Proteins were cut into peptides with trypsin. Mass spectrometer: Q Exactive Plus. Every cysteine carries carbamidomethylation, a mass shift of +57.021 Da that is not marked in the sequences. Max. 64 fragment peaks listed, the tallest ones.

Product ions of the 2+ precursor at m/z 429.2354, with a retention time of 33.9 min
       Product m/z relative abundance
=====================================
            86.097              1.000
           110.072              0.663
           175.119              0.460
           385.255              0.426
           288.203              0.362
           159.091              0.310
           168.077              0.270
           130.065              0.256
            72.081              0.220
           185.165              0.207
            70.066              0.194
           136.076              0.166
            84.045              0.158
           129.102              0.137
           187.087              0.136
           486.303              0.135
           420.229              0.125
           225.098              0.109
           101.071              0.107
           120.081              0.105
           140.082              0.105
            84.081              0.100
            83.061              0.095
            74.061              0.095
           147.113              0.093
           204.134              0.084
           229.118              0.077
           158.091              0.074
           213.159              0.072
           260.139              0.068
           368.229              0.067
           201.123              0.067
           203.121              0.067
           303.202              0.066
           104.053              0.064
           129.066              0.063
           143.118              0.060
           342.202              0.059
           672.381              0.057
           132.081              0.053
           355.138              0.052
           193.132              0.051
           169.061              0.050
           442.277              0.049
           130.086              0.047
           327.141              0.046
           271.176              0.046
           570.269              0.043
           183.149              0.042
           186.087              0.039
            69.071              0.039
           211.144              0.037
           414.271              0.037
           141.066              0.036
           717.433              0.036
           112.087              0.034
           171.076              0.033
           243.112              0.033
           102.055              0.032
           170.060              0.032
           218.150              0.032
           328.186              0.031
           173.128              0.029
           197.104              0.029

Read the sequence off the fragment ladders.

The precursor m/z of 429.2354 at charge 2+ translates to a neutral mass of 856.456 Da.

y series from the C-terminal end, starting value H2O + H+ (19.018):
y1 175.119: +156.101 = R
y2 288.203: +113.084 = L/I
y3 385.255: +97.052 = P
y4 486.303: +101.048 = T
y5 672.381: +186.078 = W
From the final y ion to the whole peptide (MH+): 185.08 = a gap consistent with A + N, or G + Q

b series, N-terminal end first, starting from the mass of a proton (1.007):
b2 186.087: +185.080 = a gap consistent with A + N, or G + Q
b? 570.269: +384.182 = unidentified residues
What is left from the last b ion to MH+ less water: 269.18 = a gap consistent with L/I + R

Combined: <185.080>WTPLR. These steps give only the mass of each gap. L = Leu or Ile.

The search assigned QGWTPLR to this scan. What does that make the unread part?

QG weighs 185.080, for the gap of 185.080.
The whole peptide comes to 856.456 Da, against 856.456 measured.

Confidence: confident
Marked peaks:
70.066	Imm-P
74.061	Imm-T
84.045	Imm-Q-17
86.097	Imm-L/I
101.071	a_1
112.087	Imm-R-17
158.091	a_2
159.091	Imm-W
168.077	b_2-18
169.061	b_2-17
175.119	y_1
183.149	internal-PL-28
186.087	b_2
211.144	internal-PL
271.176	y_2-17
288.203	y_2
355.138	b_3-17
368.229	y_3-17
385.255	y_3
420.229	precursor-18(2+)
486.303	y_4
570.269	b_5
672.381	y_5